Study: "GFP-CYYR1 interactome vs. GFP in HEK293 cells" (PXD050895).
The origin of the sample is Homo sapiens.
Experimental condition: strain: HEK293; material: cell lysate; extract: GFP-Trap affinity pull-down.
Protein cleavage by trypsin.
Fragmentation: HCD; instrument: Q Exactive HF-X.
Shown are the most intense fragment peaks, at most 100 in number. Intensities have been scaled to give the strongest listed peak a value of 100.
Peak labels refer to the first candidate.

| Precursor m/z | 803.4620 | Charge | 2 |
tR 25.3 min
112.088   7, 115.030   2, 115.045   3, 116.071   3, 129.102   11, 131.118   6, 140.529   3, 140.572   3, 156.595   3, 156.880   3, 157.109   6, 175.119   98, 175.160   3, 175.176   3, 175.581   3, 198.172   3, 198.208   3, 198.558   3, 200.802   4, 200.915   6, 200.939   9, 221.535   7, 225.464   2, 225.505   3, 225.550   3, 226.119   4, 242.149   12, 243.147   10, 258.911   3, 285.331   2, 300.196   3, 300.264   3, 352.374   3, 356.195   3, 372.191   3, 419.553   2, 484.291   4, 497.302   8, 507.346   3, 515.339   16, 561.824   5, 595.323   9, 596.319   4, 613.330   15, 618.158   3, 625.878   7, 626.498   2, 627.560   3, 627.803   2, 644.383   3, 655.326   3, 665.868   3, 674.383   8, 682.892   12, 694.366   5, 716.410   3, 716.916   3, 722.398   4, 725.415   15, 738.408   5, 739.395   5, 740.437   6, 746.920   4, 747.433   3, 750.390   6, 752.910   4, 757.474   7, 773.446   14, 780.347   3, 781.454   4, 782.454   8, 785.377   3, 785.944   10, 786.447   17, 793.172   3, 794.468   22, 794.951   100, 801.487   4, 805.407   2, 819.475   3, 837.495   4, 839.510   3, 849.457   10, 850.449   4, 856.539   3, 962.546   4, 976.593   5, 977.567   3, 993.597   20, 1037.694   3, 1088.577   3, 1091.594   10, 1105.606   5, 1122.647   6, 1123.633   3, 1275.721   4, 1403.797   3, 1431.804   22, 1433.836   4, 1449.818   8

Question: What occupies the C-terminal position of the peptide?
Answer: Arginine, written R.

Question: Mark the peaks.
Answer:
  175.119 y1 +R
  515.339 y4 +ALR
  644.383 y5 +E
  757.474 y6 +I
  856.539 y7 +V
  993.597 y8 +H
  497.302 y8²⁺
  1122.647 y9 +E
  561.824 y9²⁺
  625.878 y10²⁺ +K
  682.892 y11²⁺ +N
  746.920 y12²⁺ +Q
  242.149 b2 +LQ
  356.195 b3 +N
  484.291 b4 +K
  613.330 b5 +E
  750.390 b6 +H
  849.457 b7 +V
  962.546 b8 +I
  1091.594 b9 +E
  1275.721 b11 +AL
  1431.804 b12 +R
  716.410 b12²⁺
  157.109 y1-H2O
  740.437 y6-NH3
  839.510 y7-NH3
  1105.606 y9-NH3
  674.383 y11-NH3²⁺
  738.408 y12-NH3²⁺
  595.323 b5-H2O
  722.398 a6
  794.468 precursor-H2O²⁺
  794.951 precursor-NH3²⁺
  243.147 internal-NK
  372.191 internal-NKE
  112.088 Imm-R-NH3
  716.916 b12²⁺+i

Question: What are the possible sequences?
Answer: LQNKEHVIEALRR, confident, 99%

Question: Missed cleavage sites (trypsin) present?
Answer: Total missed: 2 (after K4 and R12).

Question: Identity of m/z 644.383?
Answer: Peak at m/z 644.383, assigned y5: the last 5 residues (EALRR), charge 1+.

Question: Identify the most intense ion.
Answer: m/z 794.951 represents precursor-NH3²⁺, namely the whole peptide after loss of ammonia.

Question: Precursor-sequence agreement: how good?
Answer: Theoretical m/z 803.4628; mass error -1.0 ppm.